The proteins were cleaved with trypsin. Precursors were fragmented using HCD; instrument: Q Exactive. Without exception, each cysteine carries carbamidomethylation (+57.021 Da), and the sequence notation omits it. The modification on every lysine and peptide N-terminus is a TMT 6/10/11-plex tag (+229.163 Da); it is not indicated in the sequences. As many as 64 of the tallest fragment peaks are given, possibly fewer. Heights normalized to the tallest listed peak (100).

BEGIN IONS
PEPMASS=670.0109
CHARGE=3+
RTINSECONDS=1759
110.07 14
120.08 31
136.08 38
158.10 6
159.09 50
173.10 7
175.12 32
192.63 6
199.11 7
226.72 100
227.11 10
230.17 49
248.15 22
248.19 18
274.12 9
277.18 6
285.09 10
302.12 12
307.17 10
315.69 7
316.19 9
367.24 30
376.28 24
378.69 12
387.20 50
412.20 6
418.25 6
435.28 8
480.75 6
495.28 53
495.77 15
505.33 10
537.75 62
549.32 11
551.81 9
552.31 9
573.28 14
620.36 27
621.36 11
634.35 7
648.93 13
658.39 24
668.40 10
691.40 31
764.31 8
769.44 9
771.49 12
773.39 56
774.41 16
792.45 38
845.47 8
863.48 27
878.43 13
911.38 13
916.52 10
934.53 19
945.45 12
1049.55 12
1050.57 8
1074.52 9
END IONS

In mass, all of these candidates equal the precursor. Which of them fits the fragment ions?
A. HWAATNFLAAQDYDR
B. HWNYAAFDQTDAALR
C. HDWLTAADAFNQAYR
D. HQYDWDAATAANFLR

HQYDWDAATAANFLR, listed as D. Per candidate, the matched b and y ions number 4 for A, 3 for B, 2 for C and 16 for D.

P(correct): 99%
Peak identities: 110.07 = imm. H | 120.08 = imm. F | 136.08 = imm. Y | 158.10 = y1-NH3 | 159.09 = imm. W | 173.10 = internal AT | 175.12 = y1 | 230.17 = tag ion | 248.15 = b2(2+) | 274.12 = internal DW-CO | 302.12 = internal DW | 367.24 = b1 | 378.69 = b4-NH3(2+) | 387.20 = b4(2+) | 418.25 = y3-NH3 | 435.28 = y3 | 537.75 = b6(2+) | 549.32 = y4 | 573.28 = b7(2+) | 620.36 = y5 | 621.36 = y5 isotope | 691.40 = y6 | 773.39 = b4 | 792.45 = y7 | 845.47 = y8-H2O | 863.48 = y8 | 916.52 = y9-H2O | 934.53 = y9 | 1049.55 = y10 | 1074.52 = b6